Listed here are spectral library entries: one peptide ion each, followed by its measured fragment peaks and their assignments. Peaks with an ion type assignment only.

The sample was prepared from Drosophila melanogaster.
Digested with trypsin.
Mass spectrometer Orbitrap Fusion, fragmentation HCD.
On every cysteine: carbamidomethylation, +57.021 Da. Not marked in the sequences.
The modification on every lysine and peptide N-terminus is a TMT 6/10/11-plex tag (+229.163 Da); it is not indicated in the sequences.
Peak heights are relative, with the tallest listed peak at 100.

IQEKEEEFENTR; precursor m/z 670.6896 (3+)
112.087[13] [imm(R-NH3)]
120.081[25] [imm(F)]
158.092[19] [y1-NH3]
175.119[54] [y1]
230.169[100] [intact tag]
259.140[11] [y2-NH3]
276.166[11] [y2]
315.259[31] [a1]
343.254[28] [b1]
373.183[13] [y3-NH3]
390.209[34] [y3]
471.313[19] [b2]
479.310[12] [b4^2]
519.252[8] [y4]
543.832[17] [b5^2]
572.361[7] [a3]
600.355[16] [b3]
608.353[32] [b6^2]
664.686[7] [precursor-H2O^3]
666.320[31] [y5]
672.874[66] [b7^2]
705.856[19] [y9^2]
746.408[26] [b8^2]
770.377[10] [y10^2]
795.362[23] [y6]
810.930[32] [b9^2]
825.401[7] [y11-H2O^2]
825.895[12] [y11-NH3^2]
834.407[31] [y11^2]
867.951[19] [b10^2]
924.405[23] [y7]
1053.447[18] [y8]
Posterior probability: 0.99

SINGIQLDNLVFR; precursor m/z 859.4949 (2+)
112.087[8] [imm(R-NH3)]
120.081[20] [imm(F)]
158.092[15] [y1-NH3]
175.119[63] [y1]
228.134[12] [int(IN)]
230.170[100] [intact tag]
289.207[27] [a1]
305.160[20] [y2-NH3]
317.202[76] [b1]
322.187[14] [y2]
343.161[10] [int(LDN)]
402.291[24] [a2]
421.255[6] [y3]
430.286[32] [b2]
544.328[20] [b3]
601.350[35] [b4]
631.355[7] [y5-NH3]
648.382[90] [y5]
686.440[18] [a5]
714.434[42] [b5]
763.410[8] [y6]
842.492[28] [b6]
850.986[10] [precursor-NH3^2]
1004.551[11] [y8]
1070.604[18] [b8]
1174.654[8] [y10]
1184.644[15] [b9]
1288.699[11] [y11]
Posterior probability: 0.99

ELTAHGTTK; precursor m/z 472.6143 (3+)
110.071[100] [imm(H)]
167.092[4] [int(HG-CO)]
195.087[5] [int(HG)]
230.169[33] [intact tag]
331.217[2] [a1]
359.212[12] [b1]
376.275[21] [y1]
377.723[2] [y5-H2O^2]
386.728[6] [y5^2]
391.223[4] [b5^2]
419.734[4] [b6^2]
444.303[2] [a2]
461.253[2] [b7-H2O^2]
477.323[8] [y2]
529.317[4] [y8^2]
545.347[2] [a3]
555.332[5] [b3-H2O]
560.357[3] [y3-H2O]
573.344[26] [b3]
578.371[9] [y3]
616.386[5] [a4]
626.369[7] [b4-H2O]
635.392[29] [y4]
644.381[30] [b4]
Posterior probability: 0.99

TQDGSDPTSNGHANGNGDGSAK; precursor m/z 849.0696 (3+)
110.071[94] [imm(H)]
209.103[9] [int(HA)]
230.169[50] [intact tag]
259.105[11] [int(SNG)]
376.275[12] [y1]
447.312[12] [y2]
574.303[18] [b3]
591.366[38] [y4]
763.416[21] [y6]
833.382[100] [b6]
934.479[19] [y8]
1048.519[21] [y9]
1119.557[24] [y10]
1232.558[14] [b10]
1289.576[27] [b11]
Posterior probability: 0.99